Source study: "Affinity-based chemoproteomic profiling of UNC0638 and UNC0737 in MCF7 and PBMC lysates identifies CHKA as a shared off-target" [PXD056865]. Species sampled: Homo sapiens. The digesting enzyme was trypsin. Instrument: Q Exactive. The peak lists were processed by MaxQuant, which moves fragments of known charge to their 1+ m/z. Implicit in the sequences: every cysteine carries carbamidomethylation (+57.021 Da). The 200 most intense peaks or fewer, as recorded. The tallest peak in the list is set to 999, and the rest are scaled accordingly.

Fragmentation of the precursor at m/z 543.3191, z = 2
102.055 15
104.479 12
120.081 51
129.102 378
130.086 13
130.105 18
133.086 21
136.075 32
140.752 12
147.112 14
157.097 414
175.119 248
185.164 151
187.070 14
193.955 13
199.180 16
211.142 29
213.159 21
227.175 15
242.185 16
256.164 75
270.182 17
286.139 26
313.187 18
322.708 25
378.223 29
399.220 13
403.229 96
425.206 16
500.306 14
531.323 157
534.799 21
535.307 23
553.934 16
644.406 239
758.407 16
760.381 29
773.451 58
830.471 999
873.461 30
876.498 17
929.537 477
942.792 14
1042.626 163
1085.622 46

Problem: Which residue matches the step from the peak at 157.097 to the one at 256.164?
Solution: The distance between the peaks is 99.067, which fits the residue mass of valine (V), 99.068.

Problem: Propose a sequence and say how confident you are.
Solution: [+43.0058]-LVGELKLDR - fairly confident, 85%

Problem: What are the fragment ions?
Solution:
102.055 → immonium E
129.102 → a1
130.105 → a1 isotope
157.097 → b1
175.119 → y1
187.070 → internal GE
242.185 → internal LK
256.164 → b2
286.139 → internal VGE
313.187 → b3
322.708 → y5²⁺
378.223 → y6-H2O²⁺
399.220 → internal VGEL
403.229 → y3
531.323 → y4
534.799 → parent-NH3²⁺
644.406 → y5
773.451 → y6
830.471 → y7
929.537 → y8
1085.622 → parent